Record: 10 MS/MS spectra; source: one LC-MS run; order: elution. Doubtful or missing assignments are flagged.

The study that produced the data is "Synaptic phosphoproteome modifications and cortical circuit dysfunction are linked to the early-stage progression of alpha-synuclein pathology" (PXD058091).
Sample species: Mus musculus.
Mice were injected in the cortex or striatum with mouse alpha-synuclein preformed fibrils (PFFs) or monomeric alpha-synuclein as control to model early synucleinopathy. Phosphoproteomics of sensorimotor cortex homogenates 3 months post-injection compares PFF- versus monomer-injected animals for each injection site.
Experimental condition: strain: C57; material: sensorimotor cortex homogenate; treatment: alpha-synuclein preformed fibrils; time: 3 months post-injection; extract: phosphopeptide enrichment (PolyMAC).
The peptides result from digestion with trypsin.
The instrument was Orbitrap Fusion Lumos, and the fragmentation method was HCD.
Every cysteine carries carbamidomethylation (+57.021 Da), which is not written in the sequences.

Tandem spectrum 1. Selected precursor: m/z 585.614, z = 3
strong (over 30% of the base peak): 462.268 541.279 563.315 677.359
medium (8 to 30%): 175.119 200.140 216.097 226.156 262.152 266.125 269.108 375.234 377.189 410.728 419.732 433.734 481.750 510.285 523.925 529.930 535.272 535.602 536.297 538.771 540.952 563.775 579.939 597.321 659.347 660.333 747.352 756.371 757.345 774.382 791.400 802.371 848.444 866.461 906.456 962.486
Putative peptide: KLMHSS(+79.97)SLNNTSISR
How sure: 0.55
Also possible: KLMHSSS(+79.97)LNNTSISR (prob. 0.35); KLMHS(+79.97)SSLNNTSISR (prob. 0.05)
Taxon: Mus musculus; Observed mass: 1753.820 Da
Identified fragments (first sequence): {"175.12": "y1", "216.10": "NT internal", "262.15": "y2", "269.11": "MH internal", "375.23": "y3", "377.19": "b7-H3PO4^2+", "433.73": "b8-H3PO4^2+", "462.27": "y4", "510.29": "b4", "563.32": "y5", "579.94": "p-NH3^3+", "597.32": "b5", "659.35": "y6-H2O", "660.33": "y6-NH3", "677.36": "y6", "747.35": "b13^2+", "774.38": "y7-NH3", "791.40": "y7", "866.46": "b8-H3PO4"}

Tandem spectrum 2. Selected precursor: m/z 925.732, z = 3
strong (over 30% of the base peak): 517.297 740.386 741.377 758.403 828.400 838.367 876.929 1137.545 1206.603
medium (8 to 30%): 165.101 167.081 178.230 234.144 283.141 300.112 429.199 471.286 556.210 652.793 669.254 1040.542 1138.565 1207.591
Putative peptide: GAHAHSGPTSAGSS(+79.97)SVPS(+79.97)PGQPGSPSVSK
How sure: 0.05
Also possible: GAHAHSGPTSAGSSS(+79.97)VPS(+79.97)PGQPGSPSVSK (prob. 0.05); GAHAHSGPTS(+79.97)AGSSSVPS(+79.97)PGQPGSPSVSK (prob. 0.05); GAHAHSGPTSAGSSS(+79.97)VPSPGQPGS(+79.97)PSVSK (prob. 0.05)
Observed mass: 2774.174 Da
Identified fragments (first sequence): {"234.14": "y2", "283.14": "PGQ internal", "517.30": "y5", "652.79": "y13^2+", "740.39": "y8-H2O", "741.38": "y8-NH3", "758.40": "y8", "1040.54": "y11", "1206.60": "y13-H3PO4"}

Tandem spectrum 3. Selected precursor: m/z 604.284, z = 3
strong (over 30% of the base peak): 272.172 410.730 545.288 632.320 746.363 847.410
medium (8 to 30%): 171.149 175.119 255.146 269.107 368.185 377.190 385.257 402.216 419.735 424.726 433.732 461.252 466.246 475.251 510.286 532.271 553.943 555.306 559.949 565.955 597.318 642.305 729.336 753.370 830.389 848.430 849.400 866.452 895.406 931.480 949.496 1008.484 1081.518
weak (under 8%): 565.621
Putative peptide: KLMHSS(+79.97)SLTNSCIPR
How sure: 0.60
Also possible: KLMHSSS(+79.97)LTNSCIPR (prob. 0.35)
Taxon: Mus musculus; Observed mass: 1809.830 Da
Identified fragments (first sequence): {"175.12": "y1", "255.15": "y2-NH3", "269.11": "MH internal", "272.17": "y2", "377.19": "b7-H3PO4^2+", "385.26": "y3", "433.73": "b8-H3PO4^2+", "510.29": "b4", "545.29": "y4", "597.32": "b5", "632.32": "y5", "729.34": "y6-NH3", "746.36": "y6", "753.37": "b7-H3PO4", "830.39": "y7-NH3", "847.41": "y7", "866.45": "b8-H3PO4"}

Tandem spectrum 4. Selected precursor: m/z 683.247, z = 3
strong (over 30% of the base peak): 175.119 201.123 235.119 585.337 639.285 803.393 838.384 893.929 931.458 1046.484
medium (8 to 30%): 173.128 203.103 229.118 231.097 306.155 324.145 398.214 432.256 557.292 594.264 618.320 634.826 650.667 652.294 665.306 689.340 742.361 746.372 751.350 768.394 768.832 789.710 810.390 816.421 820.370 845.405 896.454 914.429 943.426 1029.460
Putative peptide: DLEFCS(+79.97)TEEEKET(+79.97)DR
How sure: 0.25
Also possible: DLEFCST(+79.97)EEEKET(+79.97)DR (prob. 0.20); DLEFCS(+79.97)T(+79.97)EEEKETDR (prob. 0.10)
Observed mass: 2046.719 Da
Identified fragments (first sequence): {"175.12": "y1", "201.12": "a2", "229.12": "b2"}

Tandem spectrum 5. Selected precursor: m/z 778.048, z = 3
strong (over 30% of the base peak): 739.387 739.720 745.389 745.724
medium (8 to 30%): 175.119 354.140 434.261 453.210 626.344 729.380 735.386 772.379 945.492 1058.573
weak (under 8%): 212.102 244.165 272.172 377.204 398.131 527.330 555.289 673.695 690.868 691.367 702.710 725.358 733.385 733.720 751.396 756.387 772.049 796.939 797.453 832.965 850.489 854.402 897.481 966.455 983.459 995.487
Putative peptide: ESS(+79.97)REALVEPASESPRPALAR
How sure: 0.45
Also possible: ES(+79.97)SREALVEPASESPRPALAR (prob. 0.45)
Taxon: Mus musculus; Observed mass: 2331.122 Da
Identified fragments (first sequence): {"175.12": "y1", "434.26": "y8^2+", "527.33": "y5", "626.34": "y12^2+", "690.87": "y13^2+", "691.37": "y13^2+ isotope", "745.39": "p-H3PO4^3+", "745.72": "p-H3PO4^3+ isotope", "772.05": "p-H2O^3+", "772.38": "p-NH3^3+", "796.94": "y15^2+", "850.49": "y8-NH3"}

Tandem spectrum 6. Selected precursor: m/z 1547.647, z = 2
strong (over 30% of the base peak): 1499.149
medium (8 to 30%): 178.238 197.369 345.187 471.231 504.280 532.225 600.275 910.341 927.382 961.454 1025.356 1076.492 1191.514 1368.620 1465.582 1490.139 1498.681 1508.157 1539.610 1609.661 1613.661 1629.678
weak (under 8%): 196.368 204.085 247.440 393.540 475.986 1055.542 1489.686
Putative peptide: TSRGS(+79.97)EPDDAQLQPPEDDDVNEDTVER
How sure: 0.65
Also possible: TS(+79.97)RGSEPDDAQLQPPEDDDVNEDTVER (prob. 0.20); T(+79.97)SRGSEPDDAQLQPPEDDDVNEDTVER (prob. 0.05)
Taxon: Mus musculus; Observed mass: 3093.279 Da
Identified fragments (first sequence): {"345.19": "b3", "471.23": "b5-H3PO4", "504.28": "y4", "600.28": "b6-H3PO4", "910.34": "b8", "927.38": "b9-H3PO4", "961.45": "y8", "1025.36": "b9", "1076.49": "y9", "1191.51": "y10", "1465.58": "b13", "1498.68": "p-H3PO4^2+", "1629.68": "y14"}

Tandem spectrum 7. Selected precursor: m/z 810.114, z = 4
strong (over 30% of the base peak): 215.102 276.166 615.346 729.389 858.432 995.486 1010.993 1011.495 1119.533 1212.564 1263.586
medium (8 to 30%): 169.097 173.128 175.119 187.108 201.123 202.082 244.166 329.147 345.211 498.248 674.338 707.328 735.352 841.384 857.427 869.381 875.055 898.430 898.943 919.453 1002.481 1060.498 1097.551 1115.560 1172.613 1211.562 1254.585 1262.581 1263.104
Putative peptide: VDNSSLTGESEPQTRS(+79.97)PEFTHENPLETR
How sure: 0.75
Also possible: VDNSSLTGESEPQT(+79.97)RSPEFTHENPLETR (prob. 0.10)
Taxon: Mus musculus; Observed mass: 3236.427 Da
Identified fragments (first sequence): {"173.13": "SL-CO internal", "175.12": "y1", "187.11": "a2", "201.12": "SL internal", "202.08": "NS internal", "215.10": "b2", "276.17": "y2", "329.15": "b3", "498.25": "y8^2+", "615.35": "y5", "729.39": "y6", "735.35": "y12^2+", "858.43": "y7", "898.43": "y15-H3PO4^2+", "995.49": "y8", "1010.99": "y17-H3PO4^2+", "1011.50": "y17-H3PO4^2+ isotope", "1262.58": "y22-H3PO4^2+"}

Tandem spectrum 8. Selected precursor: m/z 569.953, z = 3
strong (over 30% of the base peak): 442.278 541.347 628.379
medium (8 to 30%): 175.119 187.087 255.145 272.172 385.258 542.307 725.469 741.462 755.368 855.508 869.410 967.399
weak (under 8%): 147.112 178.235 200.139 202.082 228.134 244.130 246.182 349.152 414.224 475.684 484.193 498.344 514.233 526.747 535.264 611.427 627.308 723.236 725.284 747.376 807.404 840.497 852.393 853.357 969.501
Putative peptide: SNS(+79.97)KDIQNLSVGLPR
How sure: 0.85
Also possible: S(+79.97)NSKDIQNLSVGLPR (prob. 0.10)
Mods: phosphorylation on S3; Taxon: Mus musculus; Observed mass: 1706.837 Da; Order not fixed by the main ion series: S1-N2, S3-I6
Identified fragments (first sequence): {"175.12": "y1", "200.14": "NL-CO internal", "202.08": "b2", "228.13": "NL internal", "244.13": "KD internal", "255.15": "y2-NH3", "272.17": "y2", "385.26": "y3", "442.28": "y4", "475.68": "b8-NH3^2+", "484.19": "b8^2+", "514.23": "b5-H3PO4", "535.26": "b10-H3PO4^2+", "541.35": "y5", "627.31": "b6-H3PO4", "628.38": "y6", "725.28": "b6", "741.46": "y7", "755.37": "b7-H3PO4", "853.36": "b7", "855.51": "y8", "869.41": "b8-H3PO4", "967.40": "b8"}

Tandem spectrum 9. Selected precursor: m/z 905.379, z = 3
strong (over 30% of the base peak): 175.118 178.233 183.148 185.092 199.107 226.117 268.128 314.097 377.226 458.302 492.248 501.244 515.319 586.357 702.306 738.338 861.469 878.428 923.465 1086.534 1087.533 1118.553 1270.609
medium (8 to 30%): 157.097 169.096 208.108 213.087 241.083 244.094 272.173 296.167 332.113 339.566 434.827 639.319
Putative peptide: DSENKGASS(+79.97)PDM(+15.99)EPSYGGGLFDMVK
How sure: 0.65
Also possible: DSENKGAS(+79.97)SPDM(+15.99)EPSYGGGLFDMVK (prob. 0.20)
Taxon: Mus musculus; Observed mass: 2713.115 Da
Identified fragments (first sequence): {"314.10": "b3-H2O", "332.11": "b3", "377.23": "y3", "492.25": "y4", "639.32": "y5", "702.31": "b7", "923.47": "y9", "1086.53": "y10", "1087.53": "y10 isotope", "1270.61": "y12"}

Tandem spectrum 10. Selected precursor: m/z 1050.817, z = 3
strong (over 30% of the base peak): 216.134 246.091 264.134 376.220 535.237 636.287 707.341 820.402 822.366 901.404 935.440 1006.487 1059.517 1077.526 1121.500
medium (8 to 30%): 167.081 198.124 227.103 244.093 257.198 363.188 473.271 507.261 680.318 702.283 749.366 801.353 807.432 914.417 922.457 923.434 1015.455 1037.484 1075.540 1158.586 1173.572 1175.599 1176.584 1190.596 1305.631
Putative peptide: KKSEPSS(+79.97)PDHGSSAIEQDLAALDAEMTQK
How sure: 0.45
Also possible: KKSEPS(+79.97)SPDHGSSAIEQDLAALDAEMTQK (prob. 0.15); KKSEPSSPDHGSS(+79.97)AIEQDLAALDAEMTQK (prob. 0.15); KKSEPSSPDHGS(+79.97)SAIEQDLAALDAEMTQK (prob. 0.10)
Observed mass: 3149.429 Da
Identified fragments (first sequence): {"257.20": "b2", "376.22": "y3", "473.27": "b4", "507.26": "y4", "707.34": "y6", "822.37": "y7", "935.44": "y8", "1006.49": "y9", "1059.52": "y10-H2O", "1077.53": "y10", "1173.57": "y11-NH3", "1190.60": "y11", "1305.63": "y12"}